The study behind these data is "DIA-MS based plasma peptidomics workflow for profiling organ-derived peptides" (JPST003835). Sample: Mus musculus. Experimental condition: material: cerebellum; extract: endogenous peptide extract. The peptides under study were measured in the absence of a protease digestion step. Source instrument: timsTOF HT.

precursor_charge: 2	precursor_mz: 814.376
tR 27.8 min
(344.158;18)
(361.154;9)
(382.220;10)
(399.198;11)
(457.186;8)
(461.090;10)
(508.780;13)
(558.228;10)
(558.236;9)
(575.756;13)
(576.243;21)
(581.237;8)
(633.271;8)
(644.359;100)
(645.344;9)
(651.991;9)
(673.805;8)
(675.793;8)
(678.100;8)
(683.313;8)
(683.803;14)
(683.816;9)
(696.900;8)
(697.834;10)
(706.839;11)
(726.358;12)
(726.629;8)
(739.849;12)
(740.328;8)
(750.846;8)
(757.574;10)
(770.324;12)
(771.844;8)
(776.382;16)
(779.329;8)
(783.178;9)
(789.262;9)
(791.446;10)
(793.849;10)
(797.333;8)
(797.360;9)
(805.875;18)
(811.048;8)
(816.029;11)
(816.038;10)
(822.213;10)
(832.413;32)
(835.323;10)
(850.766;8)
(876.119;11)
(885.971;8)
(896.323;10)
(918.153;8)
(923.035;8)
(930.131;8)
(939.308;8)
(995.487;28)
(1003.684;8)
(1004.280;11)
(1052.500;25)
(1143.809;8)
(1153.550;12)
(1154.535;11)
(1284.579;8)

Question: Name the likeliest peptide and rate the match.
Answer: SQAGMTGYGMPRQIM [very strong, 99%]

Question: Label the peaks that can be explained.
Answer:
344.158: b4
361.154: internal-AGMT
382.220: internal-PRQ
457.186: b5-18
558.236: b6-18
576.243: b6
633.271: b7
644.359: y5
683.313: b13^2
683.816: b13^2+i
697.834: y13-18^2
706.839: y13^2
739.849: b14^2
805.875: parent-17^2
832.413: y7
995.487: y8
1052.500: y9
1153.550: y10
1284.579: y11